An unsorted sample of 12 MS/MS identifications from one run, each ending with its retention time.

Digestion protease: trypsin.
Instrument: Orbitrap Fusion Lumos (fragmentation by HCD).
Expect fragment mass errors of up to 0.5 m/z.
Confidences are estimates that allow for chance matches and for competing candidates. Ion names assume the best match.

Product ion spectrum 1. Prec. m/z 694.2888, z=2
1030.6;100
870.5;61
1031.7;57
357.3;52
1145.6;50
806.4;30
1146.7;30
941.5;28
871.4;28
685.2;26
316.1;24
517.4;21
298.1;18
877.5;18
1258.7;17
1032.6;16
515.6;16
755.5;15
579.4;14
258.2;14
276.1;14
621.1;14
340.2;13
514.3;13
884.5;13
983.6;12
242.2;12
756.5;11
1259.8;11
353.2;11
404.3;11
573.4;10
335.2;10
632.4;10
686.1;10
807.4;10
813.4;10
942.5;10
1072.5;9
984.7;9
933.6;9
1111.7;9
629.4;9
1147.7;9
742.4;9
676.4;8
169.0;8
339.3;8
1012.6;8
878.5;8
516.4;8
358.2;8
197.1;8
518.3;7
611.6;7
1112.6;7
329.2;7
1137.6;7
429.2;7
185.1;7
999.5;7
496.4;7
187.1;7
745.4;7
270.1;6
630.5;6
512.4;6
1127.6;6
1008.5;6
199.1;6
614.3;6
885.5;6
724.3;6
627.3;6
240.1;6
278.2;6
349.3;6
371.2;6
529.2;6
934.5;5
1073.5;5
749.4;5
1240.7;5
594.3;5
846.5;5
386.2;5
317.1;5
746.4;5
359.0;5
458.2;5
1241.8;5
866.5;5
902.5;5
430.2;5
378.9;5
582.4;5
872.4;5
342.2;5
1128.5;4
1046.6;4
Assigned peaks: y2 at 278.2, y3 at 349.3, y4 at 512.4, y6^2+ at 378.9, y7 at 813.4, y8 at 870.5, y9 at 941.5, y10 at 1072.5, y12 at 1258.7, b2 at 187.1, b3 at 316.1, b7 at 632.4, y12-H2O at 1240.7, b2-H2O at 169.0, b3-H2O at 298.1, b4-H2O at 429.2, b7-H2O at 614.3, precursor-H2O^2+ at 685.2, y8 M+1 at 871.4, y9 M+1 at 942.5, y10 M+1 at 1073.5, y12-H2O M+1 at 1241.8, y12 M+1 at 1259.8
Possible sequences: {"EGEMAGGPM(ox)YAMK": "98%"}
Eluted at 27.4 min

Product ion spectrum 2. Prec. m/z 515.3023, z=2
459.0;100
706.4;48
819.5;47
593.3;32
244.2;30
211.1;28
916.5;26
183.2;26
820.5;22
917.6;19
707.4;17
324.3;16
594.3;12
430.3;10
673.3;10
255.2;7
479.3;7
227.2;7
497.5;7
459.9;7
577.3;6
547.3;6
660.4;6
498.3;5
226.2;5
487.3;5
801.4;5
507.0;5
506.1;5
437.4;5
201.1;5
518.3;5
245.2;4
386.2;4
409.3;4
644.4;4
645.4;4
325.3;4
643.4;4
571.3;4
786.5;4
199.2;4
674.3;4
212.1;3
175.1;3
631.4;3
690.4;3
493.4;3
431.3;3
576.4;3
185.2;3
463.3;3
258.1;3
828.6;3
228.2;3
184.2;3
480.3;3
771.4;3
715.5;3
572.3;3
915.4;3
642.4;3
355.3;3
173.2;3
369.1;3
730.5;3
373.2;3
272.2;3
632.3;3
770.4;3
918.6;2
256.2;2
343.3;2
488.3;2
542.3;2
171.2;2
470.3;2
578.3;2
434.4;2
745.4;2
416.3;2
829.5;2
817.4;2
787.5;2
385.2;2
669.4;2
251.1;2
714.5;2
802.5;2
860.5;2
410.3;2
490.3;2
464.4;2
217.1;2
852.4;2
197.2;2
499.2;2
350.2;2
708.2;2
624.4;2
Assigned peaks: y2 at 244.2, y3 at 373.2, y4 at 430.3, y5 at 593.3, y6 at 706.4, y7 at 819.5, y8 at 916.5, y8^2+ at 459.0, b2 at 211.1, b3 at 324.3, b4 at 437.4, b7 at 786.5, y2-H2O at 226.2, y2-NH3 at 227.2, y3-H2O at 355.3, a2 at 183.2, y4 M+1 at 431.3, y5 M+1 at 594.3, y6 M+1 at 707.4, b7 M+1 at 787.5, y7 M+1 at 820.5, y8 M+1 at 917.6
Possible sequences: {"LPLLYGEPK": "99%"}
Eluted at 33.9 min

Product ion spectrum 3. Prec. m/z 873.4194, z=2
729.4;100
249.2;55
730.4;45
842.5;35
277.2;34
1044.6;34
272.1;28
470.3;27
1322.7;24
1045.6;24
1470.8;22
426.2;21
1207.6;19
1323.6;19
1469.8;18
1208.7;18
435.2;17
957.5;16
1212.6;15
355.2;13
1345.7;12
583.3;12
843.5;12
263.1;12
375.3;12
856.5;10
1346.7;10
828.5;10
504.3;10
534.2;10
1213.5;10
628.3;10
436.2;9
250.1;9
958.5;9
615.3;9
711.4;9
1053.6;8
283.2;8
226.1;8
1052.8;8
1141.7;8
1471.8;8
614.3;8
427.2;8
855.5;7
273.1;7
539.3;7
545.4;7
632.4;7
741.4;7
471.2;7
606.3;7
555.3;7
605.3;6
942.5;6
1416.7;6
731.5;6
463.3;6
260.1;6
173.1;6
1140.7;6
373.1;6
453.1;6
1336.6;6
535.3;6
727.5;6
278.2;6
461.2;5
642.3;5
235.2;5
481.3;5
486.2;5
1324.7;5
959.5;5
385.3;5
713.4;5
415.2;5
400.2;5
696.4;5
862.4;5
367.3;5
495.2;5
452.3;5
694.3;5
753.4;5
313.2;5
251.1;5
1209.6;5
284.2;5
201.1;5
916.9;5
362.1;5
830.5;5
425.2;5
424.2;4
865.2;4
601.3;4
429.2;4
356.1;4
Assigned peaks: y3 at 375.3, y4 at 504.3, y5 at 632.4, y6 at 729.4, y7 at 842.5, y8 at 957.5, y9 at 1044.6, y10 at 1207.6, y11 at 1322.7, y12 at 1469.8, b2 at 277.2, b3 at 424.2, b4 at 539.3, y4-H2O at 486.2, y5-H2O at 614.3, y5-NH3 at 615.3, y6-H2O at 711.4, y8-H2O^2+ at 470.3, a2 at 249.2, y6 M+1 at 730.4, y7 M+1 at 843.5, y8 M+1 at 958.5, y9 M+1 at 1045.6, y10 M+1 at 1208.7, y11 M+1 at 1323.6
Possible sequences: {"LYFDYSDLPQEDLK": "99%"}
Eluted at 37.1 min

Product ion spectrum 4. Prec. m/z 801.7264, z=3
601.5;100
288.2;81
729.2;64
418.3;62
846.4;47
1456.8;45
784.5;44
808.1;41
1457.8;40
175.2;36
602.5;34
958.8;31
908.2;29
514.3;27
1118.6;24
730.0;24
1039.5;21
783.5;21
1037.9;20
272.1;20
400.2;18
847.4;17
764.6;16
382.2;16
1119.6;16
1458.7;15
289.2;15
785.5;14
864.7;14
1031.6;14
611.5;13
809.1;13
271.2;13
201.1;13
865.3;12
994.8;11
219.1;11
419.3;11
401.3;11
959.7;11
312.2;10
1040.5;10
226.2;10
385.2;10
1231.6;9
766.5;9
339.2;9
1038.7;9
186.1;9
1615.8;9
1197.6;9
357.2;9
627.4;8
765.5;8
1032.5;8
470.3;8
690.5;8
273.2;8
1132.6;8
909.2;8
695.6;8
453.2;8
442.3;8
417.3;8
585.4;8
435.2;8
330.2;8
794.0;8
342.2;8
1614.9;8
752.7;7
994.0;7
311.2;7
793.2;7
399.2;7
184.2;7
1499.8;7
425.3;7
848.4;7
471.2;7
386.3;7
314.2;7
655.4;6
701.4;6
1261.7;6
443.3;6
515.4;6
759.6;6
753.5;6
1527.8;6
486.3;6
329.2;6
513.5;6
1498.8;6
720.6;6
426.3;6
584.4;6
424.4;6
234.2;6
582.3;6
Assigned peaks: y2 at 234.2, y4 at 418.3, y8 at 846.4, y10 at 1031.6, y11 at 1118.6, y12 at 1231.6, y14 at 1456.8, y14^2+ at 729.2, y15 at 1527.8, y15^2+ at 764.6, y16 at 1614.9, y16^2+ at 808.1, y17^2+ at 864.7, y18^2+ at 908.2, y19^2+ at 958.8, y21^2+ at 1037.9, b4 at 330.2, b5 at 417.3, b3-H2O at 184.2, b4-H2O at 312.2, b5-H2O at 399.2, b6-H2O at 470.3, y4-H2O or b5-NH3 at 400.2, y4 M+1 at 419.3, y8 M+1 at 847.4, y10 M+1 at 1032.5, y11 M+1 at 1119.6, y14 M+1 at 1457.8, y16 M+1 at 1615.8
Possible sequences: {"GSGQSATSISAPQLSGKPSEDPSSK": "99%"}
Eluted at 27.3 min

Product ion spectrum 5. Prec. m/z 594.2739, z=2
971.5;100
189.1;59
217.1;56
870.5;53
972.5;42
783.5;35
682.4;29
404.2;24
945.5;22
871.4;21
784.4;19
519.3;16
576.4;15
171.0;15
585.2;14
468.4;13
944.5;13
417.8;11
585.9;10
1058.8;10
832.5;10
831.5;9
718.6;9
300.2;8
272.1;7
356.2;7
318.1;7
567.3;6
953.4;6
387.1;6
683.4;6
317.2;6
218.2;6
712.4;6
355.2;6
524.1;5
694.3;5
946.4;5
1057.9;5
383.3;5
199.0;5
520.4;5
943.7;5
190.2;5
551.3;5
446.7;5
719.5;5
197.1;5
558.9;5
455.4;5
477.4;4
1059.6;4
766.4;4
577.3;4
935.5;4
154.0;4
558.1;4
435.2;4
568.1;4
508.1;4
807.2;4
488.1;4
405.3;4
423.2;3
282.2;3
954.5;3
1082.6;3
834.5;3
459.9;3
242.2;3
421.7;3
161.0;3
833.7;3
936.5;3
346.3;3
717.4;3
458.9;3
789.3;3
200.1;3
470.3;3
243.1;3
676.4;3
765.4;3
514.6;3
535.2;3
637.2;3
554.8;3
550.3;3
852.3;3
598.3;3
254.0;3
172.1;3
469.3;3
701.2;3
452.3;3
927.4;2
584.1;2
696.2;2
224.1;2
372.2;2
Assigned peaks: y3 at 317.2, y4 at 404.2, y5 at 519.3, y6 at 682.4, y7 at 783.5, y8 at 870.5, y9 at 971.5, b2 at 217.1, b3 at 318.1, b4 at 405.3, b8 at 871.4, y2-H2O at 242.2, y7-H2O at 765.4, y10-H2O at 1082.6, b2-H2O at 199.0, a2 at 189.1, precursor-H2O^2+ at 585.2, y5 M+1 at 520.4, y6 M+1 at 683.4, y9 M+1 at 972.5
Possible sequences: {"SETSTYDSGIK": "99%"}
Eluted at 24.3 min

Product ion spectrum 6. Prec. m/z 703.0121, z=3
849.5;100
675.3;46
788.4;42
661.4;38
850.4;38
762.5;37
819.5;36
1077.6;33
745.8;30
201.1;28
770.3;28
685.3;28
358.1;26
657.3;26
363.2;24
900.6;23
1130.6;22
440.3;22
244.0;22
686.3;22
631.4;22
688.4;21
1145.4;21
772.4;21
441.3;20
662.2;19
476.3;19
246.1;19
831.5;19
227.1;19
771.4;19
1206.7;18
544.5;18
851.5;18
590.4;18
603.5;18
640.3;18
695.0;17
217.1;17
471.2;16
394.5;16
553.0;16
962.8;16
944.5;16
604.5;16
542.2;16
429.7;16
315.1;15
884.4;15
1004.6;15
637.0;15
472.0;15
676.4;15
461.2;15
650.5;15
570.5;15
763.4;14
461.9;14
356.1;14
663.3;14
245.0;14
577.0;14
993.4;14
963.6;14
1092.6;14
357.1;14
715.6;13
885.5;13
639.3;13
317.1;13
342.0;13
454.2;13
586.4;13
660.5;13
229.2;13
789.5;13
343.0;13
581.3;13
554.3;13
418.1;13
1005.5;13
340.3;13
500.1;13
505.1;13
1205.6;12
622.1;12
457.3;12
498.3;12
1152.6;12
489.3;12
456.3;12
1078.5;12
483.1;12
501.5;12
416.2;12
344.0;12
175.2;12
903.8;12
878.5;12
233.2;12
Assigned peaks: y3 at 363.2, y4 at 476.3, y6 at 661.4, y7 at 762.5, y8 at 849.5, y10 at 1077.6, y11 at 1206.7, y12^2+ at 660.5, b2 at 246.1, b3 at 317.1, b7 at 675.3, b8 at 788.4, y5-H2O at 586.4, y8-H2O at 831.5, y9-H2O at 944.5, b5-H2O at 471.2, b6-H2O at 542.2, b7-H2O at 657.3, b9-NH3 at 884.4, y6 M+1 at 662.2, b7 M+1 at 676.4, y7 M+1 at 763.4, b8 M+1 at 789.5, y8 M+1 at 850.4, y10 M+1 at 1078.5
Possible sequences: {"MNATAADLLEDISTGQISEK": "99%"}
Eluted at 40.5 min

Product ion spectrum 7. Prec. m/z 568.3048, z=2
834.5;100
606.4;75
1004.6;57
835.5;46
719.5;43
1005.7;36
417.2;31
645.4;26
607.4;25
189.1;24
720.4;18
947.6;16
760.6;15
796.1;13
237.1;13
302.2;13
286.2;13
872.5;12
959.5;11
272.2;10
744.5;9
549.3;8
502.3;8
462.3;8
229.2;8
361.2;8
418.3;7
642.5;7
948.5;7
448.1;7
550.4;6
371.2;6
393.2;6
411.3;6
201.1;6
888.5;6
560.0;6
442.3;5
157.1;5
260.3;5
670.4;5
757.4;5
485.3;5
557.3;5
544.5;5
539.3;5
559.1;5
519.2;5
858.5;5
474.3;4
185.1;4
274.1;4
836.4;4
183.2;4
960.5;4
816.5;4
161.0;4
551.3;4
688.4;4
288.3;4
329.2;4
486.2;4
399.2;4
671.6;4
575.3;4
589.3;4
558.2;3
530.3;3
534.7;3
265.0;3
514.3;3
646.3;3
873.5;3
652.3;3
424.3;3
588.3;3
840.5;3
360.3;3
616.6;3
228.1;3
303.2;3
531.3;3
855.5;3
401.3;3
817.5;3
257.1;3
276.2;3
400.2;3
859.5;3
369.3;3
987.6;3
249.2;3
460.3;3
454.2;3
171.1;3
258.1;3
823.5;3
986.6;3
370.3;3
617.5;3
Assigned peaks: y2 at 260.3, y3 at 361.2, y4 at 462.3, y5 at 549.3, y6 at 606.4, y7 at 719.5, y8 at 834.5, y9 at 947.6, y10 at 1004.6, b2 at 189.1, b3 at 302.2, b4 at 417.2, b5 at 530.3, y6-H2O at 588.3, y8-H2O at 816.5, y10-H2O at 986.6, y10-NH3 at 987.6, b2-H2O at 171.1, b4-H2O at 399.2, b8-H2O at 757.4, b9-H2O at 858.5, a2 at 161.0, a3 at 274.1, b4 M+1 at 418.3, y6 M+1 at 607.4, y7 M+1 at 720.4, y8 M+1 at 835.5, b9-H2O M+1 at 859.5, y9 M+1 at 948.5, y10 M+1 at 1005.7
Possible sequences: {"MGIDIGSTTIK": "99%"}
Eluted at 33.0 min

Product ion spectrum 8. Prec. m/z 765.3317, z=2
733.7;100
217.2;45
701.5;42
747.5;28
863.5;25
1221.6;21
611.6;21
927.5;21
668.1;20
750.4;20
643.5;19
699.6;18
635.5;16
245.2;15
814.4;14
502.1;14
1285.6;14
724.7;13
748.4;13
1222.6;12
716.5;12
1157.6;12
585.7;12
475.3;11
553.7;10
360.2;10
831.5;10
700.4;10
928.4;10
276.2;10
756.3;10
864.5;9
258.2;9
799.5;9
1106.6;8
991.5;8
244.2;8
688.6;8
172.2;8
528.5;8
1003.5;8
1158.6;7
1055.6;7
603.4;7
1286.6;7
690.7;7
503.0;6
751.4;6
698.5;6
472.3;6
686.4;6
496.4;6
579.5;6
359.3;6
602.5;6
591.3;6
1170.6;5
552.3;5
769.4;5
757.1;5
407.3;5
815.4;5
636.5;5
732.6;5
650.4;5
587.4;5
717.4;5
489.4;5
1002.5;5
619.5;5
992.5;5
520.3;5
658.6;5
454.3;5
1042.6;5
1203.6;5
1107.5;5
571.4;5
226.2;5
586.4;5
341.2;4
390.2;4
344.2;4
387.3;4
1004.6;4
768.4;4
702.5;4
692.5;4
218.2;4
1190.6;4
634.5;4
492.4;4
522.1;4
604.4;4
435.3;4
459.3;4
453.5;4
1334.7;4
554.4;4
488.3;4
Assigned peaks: y2 at 276.2, y4 at 552.3, y6 at 814.4, y7 at 927.5, y8 at 1055.6, y9 at 1170.6, y10 at 1285.6, y10^2+ at 643.5, b2 at 245.2, b3 at 360.2, b4 at 475.3, b5 at 603.4, b6 at 716.5, b7 at 831.5, y2-H2O at 258.2, y3-H2O at 387.3, b5-NH3 at 586.4, b6-H2O at 698.5, a2 at 217.2, precursor-H2O^2+ at 756.3, b6 M+1 at 717.4, y6 M+1 at 815.4, y7 M+1 at 928.4, y10 M+1 at 1286.6
Possible sequences: {"MLDDKLDM(ox)M(ox)EEK": "99%"}
Eluted at 26.0 min

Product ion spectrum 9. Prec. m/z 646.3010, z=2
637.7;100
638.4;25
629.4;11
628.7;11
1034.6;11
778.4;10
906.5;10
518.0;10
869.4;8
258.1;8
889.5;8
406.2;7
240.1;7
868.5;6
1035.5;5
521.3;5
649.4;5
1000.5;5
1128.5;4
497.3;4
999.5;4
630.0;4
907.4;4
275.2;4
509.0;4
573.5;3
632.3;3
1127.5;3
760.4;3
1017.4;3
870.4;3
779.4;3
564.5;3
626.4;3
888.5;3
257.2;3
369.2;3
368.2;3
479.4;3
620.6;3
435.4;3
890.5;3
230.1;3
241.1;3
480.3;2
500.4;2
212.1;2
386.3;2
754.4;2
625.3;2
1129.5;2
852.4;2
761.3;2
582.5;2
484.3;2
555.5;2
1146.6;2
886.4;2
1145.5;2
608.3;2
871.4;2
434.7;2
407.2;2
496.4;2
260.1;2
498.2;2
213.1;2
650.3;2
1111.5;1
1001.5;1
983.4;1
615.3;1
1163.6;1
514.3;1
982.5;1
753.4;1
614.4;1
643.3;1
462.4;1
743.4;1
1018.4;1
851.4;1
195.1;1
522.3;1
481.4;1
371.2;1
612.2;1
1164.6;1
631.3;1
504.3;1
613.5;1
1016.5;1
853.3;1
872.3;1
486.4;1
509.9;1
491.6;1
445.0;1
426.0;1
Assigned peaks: y2 at 275.2, y3 at 406.2, y4 at 521.3, y5 at 649.4, y6 at 778.4, y7 at 906.5, y8 at 1034.6, y8^2+ at 518.0, b2 at 258.1, b3 at 386.3, y2-H2O at 257.2, y5-NH3 at 632.3, y6-H2O at 760.4, y7-H2O at 888.5, y7-NH3 at 889.5, b2-H2O at 240.1, b3-H2O at 368.2, b3-NH3 at 369.2, b4-NH3 at 497.3, b5-H2O at 625.3, b5-NH3 at 626.4, b6-NH3 at 754.4, b7-H2O at 868.5, b7-NH3 at 869.4, b8-H2O at 999.5, b8-NH3 at 1000.5, b9-H2O at 1127.5, b9-NH3 at 1128.5, a2 at 230.1, precursor-H2O^2+ at 637.7, y3 M+1 at 407.2, b4-NH3 M+1 at 498.2, y4 M+1 at 522.3, y5 M+1 at 650.3, y6 M+1 at 779.4, b7-NH3 M+1 at 870.4, y7-NH3 M+1 at 890.5, y7 M+1 at 907.4, b8-NH3 M+1 at 1001.5, y8 M+1 at 1035.5, b9-NH3 M+1 at 1129.5
Possible sequences: {"QEKQEQDMQK": "99%"}
Eluted at 18.5 min

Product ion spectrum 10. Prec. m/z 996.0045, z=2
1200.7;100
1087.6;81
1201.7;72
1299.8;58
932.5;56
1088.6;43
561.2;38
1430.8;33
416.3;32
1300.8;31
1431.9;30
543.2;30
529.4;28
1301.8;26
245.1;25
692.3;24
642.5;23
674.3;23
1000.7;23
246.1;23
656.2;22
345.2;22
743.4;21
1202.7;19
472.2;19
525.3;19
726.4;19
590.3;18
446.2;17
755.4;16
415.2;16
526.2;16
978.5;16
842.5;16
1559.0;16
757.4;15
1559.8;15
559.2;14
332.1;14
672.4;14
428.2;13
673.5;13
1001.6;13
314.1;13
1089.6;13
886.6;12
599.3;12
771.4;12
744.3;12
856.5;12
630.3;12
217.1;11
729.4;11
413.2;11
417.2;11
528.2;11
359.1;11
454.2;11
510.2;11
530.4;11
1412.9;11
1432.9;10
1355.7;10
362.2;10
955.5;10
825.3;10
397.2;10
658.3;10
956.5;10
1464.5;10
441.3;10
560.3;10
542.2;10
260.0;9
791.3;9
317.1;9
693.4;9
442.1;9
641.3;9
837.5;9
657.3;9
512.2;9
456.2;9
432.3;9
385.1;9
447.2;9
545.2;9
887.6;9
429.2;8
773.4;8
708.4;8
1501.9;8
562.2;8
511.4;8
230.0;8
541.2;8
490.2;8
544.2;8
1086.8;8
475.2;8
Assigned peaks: y3 at 345.2, y4 at 416.3, y5 at 529.4, y6 at 642.5, y7 at 757.4, y8 at 886.6, y9 at 1000.7, y10 at 1087.6, y11 at 1200.7, y12 at 1299.8, y13 at 1430.8, y14 at 1501.9, y15 at 1559.0, b2 at 245.1, b3 at 332.1, b5 at 490.2, b6 at 561.2, b7 at 692.3, b8 at 791.3, b3-H2O at 314.1, b4-H2O at 415.2, b5-H2O at 472.2, b6-H2O at 543.2, b7-H2O at 674.3, a2 at 217.1, y4 M+1 at 417.2, y5 M+1 at 530.4, b6-H2O M+1 at 544.2, b6 M+1 at 562.2, b7 M+1 at 693.4, y8 M+1 at 887.6, y9 M+1 at 1001.6, y10 M+1 at 1088.6, y11 M+1 at 1201.7, y12 M+1 at 1300.8, y13 M+1 at 1431.9, y15 M+1 at 1559.8
Possible sequences: {"DESTGAMVLSNEDILAVVK": "99%"}
Eluted at 40.7 min

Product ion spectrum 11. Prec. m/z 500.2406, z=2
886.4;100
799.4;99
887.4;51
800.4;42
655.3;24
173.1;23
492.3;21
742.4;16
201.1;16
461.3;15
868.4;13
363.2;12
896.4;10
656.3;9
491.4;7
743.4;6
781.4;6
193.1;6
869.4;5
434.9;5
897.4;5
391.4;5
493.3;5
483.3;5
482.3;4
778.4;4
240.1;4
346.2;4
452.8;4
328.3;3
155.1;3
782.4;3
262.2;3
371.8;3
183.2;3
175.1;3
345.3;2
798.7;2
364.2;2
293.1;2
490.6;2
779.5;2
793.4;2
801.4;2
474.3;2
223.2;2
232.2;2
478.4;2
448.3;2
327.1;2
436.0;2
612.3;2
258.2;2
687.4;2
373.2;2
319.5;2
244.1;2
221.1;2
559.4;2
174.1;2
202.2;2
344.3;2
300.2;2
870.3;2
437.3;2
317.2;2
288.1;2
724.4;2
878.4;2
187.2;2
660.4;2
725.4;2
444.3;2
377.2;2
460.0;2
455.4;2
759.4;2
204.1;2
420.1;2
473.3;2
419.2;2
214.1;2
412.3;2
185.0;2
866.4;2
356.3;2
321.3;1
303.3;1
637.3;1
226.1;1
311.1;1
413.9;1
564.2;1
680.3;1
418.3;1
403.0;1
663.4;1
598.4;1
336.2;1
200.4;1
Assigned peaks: y1 at 175.1, y2 at 262.2, y3 at 363.2, y4 at 492.3, y5 at 655.3, y6 at 742.4, y6^2+ at 371.8, y7 at 799.4, y8 at 886.4, b2 at 201.1, y3-NH3 at 346.2, y4-H2O at 474.3, y7-H2O at 781.4, y8-H2O at 868.4, b2-H2O at 183.2, b3-H2O at 240.1, a2 at 173.1, y3 M+1 at 364.2, y4 M+1 at 493.3, y5 M+1 at 656.3, y6 M+1 at 743.4, y7 M+1 at 800.4, y8 M+1 at 887.4
Possible sequences: {"LSGSYETSR": "99%"}
Eluted at 22.5 min

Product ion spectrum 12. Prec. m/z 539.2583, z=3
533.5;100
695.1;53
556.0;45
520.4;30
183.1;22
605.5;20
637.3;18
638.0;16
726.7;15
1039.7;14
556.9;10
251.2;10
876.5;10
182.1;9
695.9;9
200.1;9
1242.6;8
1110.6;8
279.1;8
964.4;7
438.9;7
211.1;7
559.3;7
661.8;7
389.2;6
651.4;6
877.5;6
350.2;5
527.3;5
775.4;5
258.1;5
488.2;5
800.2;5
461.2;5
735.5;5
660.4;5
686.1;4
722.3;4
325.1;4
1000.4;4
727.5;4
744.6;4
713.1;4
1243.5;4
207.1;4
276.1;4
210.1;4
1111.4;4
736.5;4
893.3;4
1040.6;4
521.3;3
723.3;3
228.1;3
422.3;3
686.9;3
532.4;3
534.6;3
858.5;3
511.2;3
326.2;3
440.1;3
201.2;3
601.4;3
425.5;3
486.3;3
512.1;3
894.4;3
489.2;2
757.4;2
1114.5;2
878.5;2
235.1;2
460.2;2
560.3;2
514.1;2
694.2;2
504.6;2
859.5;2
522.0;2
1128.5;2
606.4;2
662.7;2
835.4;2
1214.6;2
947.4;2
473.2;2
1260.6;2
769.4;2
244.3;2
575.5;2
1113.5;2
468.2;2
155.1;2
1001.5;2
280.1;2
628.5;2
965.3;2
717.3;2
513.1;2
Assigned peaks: y2 at 276.1, y3 at 389.2, y5 at 660.4, y6 at 775.4, y7 at 876.5, y7^2+ at 438.9, y8 at 1039.7, y8^2+ at 520.4, y9 at 1110.6, y9^2+ at 556.0, y10^2+ at 637.3, y11^2+ at 695.1, y12^2+ at 744.6, b2 at 228.1, y4-H2O at 486.3, b4-H2O at 488.2, b5-H2O at 559.3, b10-H2O^2+ at 605.5, b12-H2O^2+ at 726.7, a2 at 200.1, precursor-H2O^3+ at 533.5, y7 M+1 at 877.5, y8 M+1 at 1040.6, y9 M+1 at 1111.4
Possible sequences: {"QVDYAYTDRDLEK": "99%"}
Eluted at 27.1 min